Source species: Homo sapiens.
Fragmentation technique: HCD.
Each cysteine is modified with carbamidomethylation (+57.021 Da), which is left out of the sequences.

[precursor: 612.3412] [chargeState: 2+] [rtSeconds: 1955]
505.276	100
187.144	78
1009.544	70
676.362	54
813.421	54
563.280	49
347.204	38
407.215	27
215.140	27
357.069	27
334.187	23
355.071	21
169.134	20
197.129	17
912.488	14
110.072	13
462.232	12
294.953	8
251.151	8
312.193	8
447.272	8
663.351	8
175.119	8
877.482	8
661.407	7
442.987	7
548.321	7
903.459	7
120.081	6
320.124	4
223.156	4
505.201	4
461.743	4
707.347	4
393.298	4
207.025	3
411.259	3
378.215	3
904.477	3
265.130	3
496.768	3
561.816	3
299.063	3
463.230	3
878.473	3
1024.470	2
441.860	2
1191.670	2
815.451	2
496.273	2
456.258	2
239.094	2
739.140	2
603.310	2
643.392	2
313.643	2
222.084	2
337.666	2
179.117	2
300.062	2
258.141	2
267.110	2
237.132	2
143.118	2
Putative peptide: TLPVHITDATR (confidence 99%)
Molecular formula: C53H90N16O17
Explained intensity: 80%
Bonds covered: 9 of 10
Taxon: Homo sapiens
Observed mass: 1222.668 Da
Order not fixed by the main ion series: A9-T10
Explained peaks:
110.072 → imm(H)
175.119 → y(1)
187.144 → a(2)
197.129 → b(2)-18
215.140 → b(2)
223.156 → HI-28 internal
251.151 → HI internal
312.193 → b(3)
334.187 → PVH internal
347.204 → y(3)
407.215 → y(7)^2+
411.259 → b(4)
447.272 → LPVH internal
462.232 → y(4)
496.273 → y(9)-18^2+
496.768 → y(9)-17^2+
505.276 → y(9)^2+
548.321 → b(5)
561.816 → y(10)^2+
563.280 → y(5)
643.392 → b(6)-18
661.407 → b(6)
663.351 → PVHITD internal
676.362 → y(6)
813.421 → y(7)
877.482 → b(8)
912.488 → y(8)
1009.544 → y(9)